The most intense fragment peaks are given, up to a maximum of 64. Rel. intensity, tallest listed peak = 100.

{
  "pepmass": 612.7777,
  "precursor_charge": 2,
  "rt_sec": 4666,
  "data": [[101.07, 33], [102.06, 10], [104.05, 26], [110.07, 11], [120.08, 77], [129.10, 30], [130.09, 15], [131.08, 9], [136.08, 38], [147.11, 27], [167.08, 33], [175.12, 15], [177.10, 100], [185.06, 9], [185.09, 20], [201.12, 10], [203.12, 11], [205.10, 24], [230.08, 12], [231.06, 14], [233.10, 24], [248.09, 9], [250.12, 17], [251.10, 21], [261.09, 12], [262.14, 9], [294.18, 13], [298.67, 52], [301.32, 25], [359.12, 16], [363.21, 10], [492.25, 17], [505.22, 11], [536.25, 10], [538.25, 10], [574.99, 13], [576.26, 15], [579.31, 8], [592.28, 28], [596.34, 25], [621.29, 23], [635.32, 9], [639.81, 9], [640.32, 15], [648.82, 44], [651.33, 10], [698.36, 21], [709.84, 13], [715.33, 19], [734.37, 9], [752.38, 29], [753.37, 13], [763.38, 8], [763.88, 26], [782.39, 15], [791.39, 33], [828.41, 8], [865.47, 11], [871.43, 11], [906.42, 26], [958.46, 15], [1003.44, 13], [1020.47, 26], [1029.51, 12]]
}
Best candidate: GFNDGLEELCK (fairly confident)
PTMs: none
Precursor error: -6.8 ppm
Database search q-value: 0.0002
Precursor neutral mass: 1223.541 Da
Peak labels: immonium E at 102.06, immonium F at 120.08, y1-18 at 129.10, y1-17 at 130.09, y1 at 147.11, a2 at 177.10, b2 at 205.10, y2-17 at 233.10, y2 at 250.12, y3 at 363.21, y4 at 492.25, y5 at 621.29, y6 at 734.37, y7 at 791.39, y8 at 906.42, y9-17 at 1003.44, y9 at 1020.47

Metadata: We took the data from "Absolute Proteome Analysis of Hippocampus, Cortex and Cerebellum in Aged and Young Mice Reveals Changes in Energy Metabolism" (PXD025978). Species of origin: Mus musculus. Sample conditions: strain: C57BL/10J; extract: SDS lysate, MED FASP LysC and trypsin digest. Enzymatic digestion was performed using trypsin. The instrument was Q Exactive HF, and the fragmentation method was HCD.